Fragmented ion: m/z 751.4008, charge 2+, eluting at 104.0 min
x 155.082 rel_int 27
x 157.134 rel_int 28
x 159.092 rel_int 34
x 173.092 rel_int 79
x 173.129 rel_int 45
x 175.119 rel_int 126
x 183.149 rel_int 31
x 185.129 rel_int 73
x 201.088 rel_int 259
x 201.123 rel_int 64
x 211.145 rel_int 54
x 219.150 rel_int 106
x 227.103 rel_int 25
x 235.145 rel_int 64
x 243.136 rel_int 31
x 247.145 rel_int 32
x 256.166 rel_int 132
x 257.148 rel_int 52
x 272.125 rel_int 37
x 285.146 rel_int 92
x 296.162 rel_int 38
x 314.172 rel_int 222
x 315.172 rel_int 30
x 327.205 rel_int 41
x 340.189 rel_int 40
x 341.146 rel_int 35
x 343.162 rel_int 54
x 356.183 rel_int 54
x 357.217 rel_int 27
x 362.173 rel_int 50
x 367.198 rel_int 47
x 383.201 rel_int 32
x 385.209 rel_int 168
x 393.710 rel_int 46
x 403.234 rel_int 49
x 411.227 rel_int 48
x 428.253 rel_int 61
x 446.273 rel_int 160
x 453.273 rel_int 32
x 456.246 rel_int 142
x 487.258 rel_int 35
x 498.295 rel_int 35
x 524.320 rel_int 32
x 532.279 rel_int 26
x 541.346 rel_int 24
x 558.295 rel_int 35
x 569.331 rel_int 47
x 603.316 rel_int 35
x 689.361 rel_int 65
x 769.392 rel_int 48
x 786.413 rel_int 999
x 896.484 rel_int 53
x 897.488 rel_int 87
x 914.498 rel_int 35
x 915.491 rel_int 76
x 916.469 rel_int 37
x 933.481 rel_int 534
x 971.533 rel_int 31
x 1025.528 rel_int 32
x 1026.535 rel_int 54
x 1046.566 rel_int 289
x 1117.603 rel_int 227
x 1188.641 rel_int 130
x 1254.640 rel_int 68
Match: AELAALFPGADLSAR
Assignment confidence: strong, 90%
Alternative assignments: -
Modifications: none
Chemical formula: C67H108N18O21
Theoretical neutral mass: 1500.7936 Da
Intensity explained: 72%
Bond coverage: 9 of 14
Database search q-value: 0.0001
Order not shown by the fragments: A1-E2, G9-D11, L12-A14
Annotated peaks: 786.41 y8, 933.48 y9, 1046.57 y10, 201.09 b2, 1117.60 y11, 314.17 b3, 385.21 b4, 446.27 y4, 456.25 b5, 256.17 int(LAA), 1188.64 y12, 175.12 y1, 173.09 a2, 185.13 int(LA), 689.36 y7, 201.12 int(LS), 428.25 a5, 403.23 int(AALF), 769.39 y8-NH3, 367.20 b4-H2O, 569.33 b6, 393.71 y8²⁺, 173.13 int(LS-CO), 296.16 b3-H2O, 341.15 int(PGAD), 243.14 int(EL), 157.13 int(LA-CO), 357.22 a4, 155.08 int(PG)

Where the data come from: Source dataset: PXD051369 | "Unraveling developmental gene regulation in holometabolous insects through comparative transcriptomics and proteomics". Taxon: Bombyx mori. Sample conditions: material: whole animal; time: pupa, day 3 post-pupation; stage: pupa. The protein sample was treated with trypsin for digestion. Instrument: Orbitrap Exploris 480 (fragmentation by HCD).